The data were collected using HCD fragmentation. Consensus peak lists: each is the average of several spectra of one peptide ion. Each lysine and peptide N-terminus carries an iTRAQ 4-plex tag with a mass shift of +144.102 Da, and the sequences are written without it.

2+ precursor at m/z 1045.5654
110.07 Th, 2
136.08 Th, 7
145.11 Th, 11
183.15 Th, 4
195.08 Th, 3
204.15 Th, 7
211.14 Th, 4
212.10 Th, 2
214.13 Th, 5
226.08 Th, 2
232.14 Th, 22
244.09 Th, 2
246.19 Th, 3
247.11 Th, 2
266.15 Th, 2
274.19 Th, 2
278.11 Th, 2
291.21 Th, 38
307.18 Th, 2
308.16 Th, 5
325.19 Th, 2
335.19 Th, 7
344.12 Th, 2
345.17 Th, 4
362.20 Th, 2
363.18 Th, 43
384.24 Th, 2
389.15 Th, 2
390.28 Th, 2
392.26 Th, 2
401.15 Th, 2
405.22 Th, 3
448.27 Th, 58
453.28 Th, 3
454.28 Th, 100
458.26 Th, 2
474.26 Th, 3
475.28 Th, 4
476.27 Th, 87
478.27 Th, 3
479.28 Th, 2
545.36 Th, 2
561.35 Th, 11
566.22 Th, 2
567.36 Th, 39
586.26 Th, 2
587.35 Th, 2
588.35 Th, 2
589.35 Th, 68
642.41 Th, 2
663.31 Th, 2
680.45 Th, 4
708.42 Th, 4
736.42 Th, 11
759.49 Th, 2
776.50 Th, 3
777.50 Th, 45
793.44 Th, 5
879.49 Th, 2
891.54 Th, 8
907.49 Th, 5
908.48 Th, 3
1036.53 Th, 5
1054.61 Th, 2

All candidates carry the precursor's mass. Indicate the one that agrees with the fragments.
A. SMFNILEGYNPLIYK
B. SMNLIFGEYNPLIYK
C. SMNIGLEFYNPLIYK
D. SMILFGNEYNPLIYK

Answer: D, SMILFGNEYNPLIYK.

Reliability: confident
Annotated peaks: 136.08 immonium Y | 145.11 tag ion | 183.15 internal PL-CO | 204.15 a1 | 211.14 internal PL | 212.10 internal NP | 226.08 internal NE-H2O | 232.14 b1 | 244.09 internal NE | 274.19 y1-NH3 | 278.11 internal YN | 291.21 y1 | 325.19 internal NPL | 335.19 a2 | 345.17 b2-H2O | 363.18 b2 | 448.27 a3 | 454.28 y2 | 458.26 b3-H2O | 476.27 b3 | 561.35 a4 | 567.36 y3 | 589.35 b4 | 680.45 y4 | 708.42 a5 | 736.42 b5 | 777.50 y5 | 793.44 b6 | 879.49 a7 | 891.54 y6 | 907.49 b7 | 908.48 b7+i | 1036.53 b8 | 1054.61 y7